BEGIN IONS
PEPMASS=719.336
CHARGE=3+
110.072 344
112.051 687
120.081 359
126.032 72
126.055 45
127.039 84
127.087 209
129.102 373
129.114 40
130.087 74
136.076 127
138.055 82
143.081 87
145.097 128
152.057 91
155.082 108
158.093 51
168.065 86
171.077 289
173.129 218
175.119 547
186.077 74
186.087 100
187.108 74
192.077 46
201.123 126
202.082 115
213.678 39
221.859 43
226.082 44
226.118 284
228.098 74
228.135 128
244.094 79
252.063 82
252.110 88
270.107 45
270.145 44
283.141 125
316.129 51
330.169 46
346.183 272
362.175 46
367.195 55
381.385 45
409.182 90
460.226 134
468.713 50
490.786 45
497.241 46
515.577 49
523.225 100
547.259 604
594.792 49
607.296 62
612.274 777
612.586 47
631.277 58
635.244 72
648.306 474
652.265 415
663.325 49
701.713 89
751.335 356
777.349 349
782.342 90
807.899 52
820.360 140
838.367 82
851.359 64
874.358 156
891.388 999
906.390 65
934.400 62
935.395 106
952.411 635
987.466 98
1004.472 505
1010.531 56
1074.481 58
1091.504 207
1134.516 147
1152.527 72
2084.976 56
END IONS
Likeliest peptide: N(+0.98)GVHNEVSNLSLNETSNGNR
Confidence: 0.98
Alternative assignments: none
Molecular formula: C85H138N30O36 | Order taken from the database: N1-H4, G18-N19
Peak assignments:
891.388: y8
952.411: b9
547.259: y5
175.119: y1
1004.472: y9
648.306: y6
652.265: b6
751.335: b7
777.349: y7
110.072: H immonium
346.183: y3
173.129: int LS-CO
1091.504: y10
874.358: y8-NH3
1134.516: b11-H2O
820.360: b8-H2O
460.226: y4
228.135: int NL
201.123: int LS
202.082: int SN
523.225: b5
409.182: b4
252.110: int HN
838.367: b8
244.094: int NE
187.108: int VS
1152.527: b11
635.244: b6-NH3
934.400: b9-H2O
631.277: y6-NH3
1074.481: y10-NH3
158.093: y1-NH3
226.082: int NE-H2O
129.114: R immonium

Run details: This sample is of Exaiptasia diaphana origin. Conditions of this sample: material: whole anemones; extract: TiO2 phosphopeptide enrichment after high pH fractionation. The proteins were cleaved with trypsin. Charge deconvolution was applied to those fragments whose charge was readable.